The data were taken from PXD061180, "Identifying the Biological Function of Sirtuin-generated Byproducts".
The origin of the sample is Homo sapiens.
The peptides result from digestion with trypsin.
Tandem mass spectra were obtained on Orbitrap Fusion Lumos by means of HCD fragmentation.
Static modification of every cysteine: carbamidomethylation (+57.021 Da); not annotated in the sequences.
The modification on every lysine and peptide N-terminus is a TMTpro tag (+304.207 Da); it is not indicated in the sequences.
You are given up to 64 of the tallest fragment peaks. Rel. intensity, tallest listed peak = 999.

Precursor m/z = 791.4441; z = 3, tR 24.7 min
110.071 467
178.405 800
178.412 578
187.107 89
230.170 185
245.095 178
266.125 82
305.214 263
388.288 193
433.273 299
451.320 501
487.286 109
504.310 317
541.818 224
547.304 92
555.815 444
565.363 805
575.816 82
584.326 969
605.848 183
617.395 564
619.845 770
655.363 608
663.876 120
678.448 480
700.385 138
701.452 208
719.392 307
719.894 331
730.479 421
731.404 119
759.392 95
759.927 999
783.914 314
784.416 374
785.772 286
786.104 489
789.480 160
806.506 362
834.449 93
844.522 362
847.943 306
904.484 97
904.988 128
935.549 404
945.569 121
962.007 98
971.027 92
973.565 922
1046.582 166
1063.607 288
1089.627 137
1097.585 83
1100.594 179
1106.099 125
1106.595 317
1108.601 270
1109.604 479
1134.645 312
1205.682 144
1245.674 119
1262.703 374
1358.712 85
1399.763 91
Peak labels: y1 +K (451.320) | y2 +N (565.363) | y3 +L (678.448) | y4 +Q (806.506) | y5 +E (935.549) | y6 +Q (1063.607) | y7 +A (1134.645) | y8 +A (1205.682) | y9 +G (1262.703) | y10 +H (1399.763) | y10^2 (700.385) | b1 +Q (433.273) | b2 +A (504.310) | b3 +L (617.395) | b4 +L (730.479) | b5 +N (844.522) | b6 +E (973.565) | b7^2 +H (555.815) | b8^2 +G (584.326) | b9^2 +A (619.845) | b10^2 +A (655.363) | b11^2 +Q (719.392) | b12^2 +E (783.914) | b13^2 +Q (847.943) | b14^2 +L (904.484) | y4-NH3 (789.480) | y6-NH3 (1046.582) | y9-NH3 (1245.674) | b2-NH3 (487.286) | b7-NH3^2 (547.304) | b8-NH3^2 (575.816) | a6 (945.569) | prec-NH3^3 (785.772) | internal HGA (266.125) | imm. H (110.071) | cleaved tag (305.214) | b11^2+i (719.894) | b12^2+i (784.416) | prec-NH3^3+i (786.104) | b14^2+i (904.988)
Call: QALLNEHGAAQEQLNK
Estimated confidence: firm, 99%
Formula: C90[13C]14H172N26[15N]4O32 | Calculated monoisotopic mass: 2371.3105 Da | Explained intensity: 70% | Backbone bonds with an ion: 15 of 15 | Order taken from the database: none